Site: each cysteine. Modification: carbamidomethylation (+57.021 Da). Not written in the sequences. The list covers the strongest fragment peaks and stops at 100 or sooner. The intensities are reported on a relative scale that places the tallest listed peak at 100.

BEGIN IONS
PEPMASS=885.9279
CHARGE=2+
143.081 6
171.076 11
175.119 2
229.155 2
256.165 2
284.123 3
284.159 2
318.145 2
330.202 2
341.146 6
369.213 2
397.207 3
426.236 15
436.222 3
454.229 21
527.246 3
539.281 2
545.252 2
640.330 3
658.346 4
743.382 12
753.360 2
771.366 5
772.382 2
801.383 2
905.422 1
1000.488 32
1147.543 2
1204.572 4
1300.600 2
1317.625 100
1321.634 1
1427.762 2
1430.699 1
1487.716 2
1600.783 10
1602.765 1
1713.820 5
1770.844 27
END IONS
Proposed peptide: GP(ox)P(ox)GLP(ox)GFP(ox)GSP(ox)GPMGIR (60%) or GP(ox)P(ox)GLP(ox)GFP(ox)GSPGPM(ox)GIR (10%)
Explained peaks (best match): 1317.63: y13, 1000.49: y10, 1770.84: p, 454.23: b5, 426.24: a5, 743.38: y7, 171.08: b2, 1600.78: y16, 341.15: b4, 143.08: a2, 1713.82: y17, 771.37: b8, 1204.57: y12, 284.12: b3, 436.22: b5-18, 397.21: int P(ox)P(ox)GL, 284.16: int P(ox)GL, 1487.72: y15, 175.12: y1, 318.15: int P(ox)GF, 1300.60: y13-17, 753.36: b8-18, 1430.70: y14

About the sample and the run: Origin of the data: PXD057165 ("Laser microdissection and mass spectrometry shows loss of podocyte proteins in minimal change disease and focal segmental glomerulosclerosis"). Sample origin: Homo sapiens. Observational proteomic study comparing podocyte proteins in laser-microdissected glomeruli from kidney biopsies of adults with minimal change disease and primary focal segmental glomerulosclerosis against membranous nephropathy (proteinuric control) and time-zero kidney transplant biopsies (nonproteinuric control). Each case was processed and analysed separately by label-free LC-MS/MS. Conditions of this sample: material: kidney glomeruli (laser-microdissected, FFPE biopsy); clinical group: minimal change disease. Protease used: trypsin. The spectra were recorded on Q Exactive.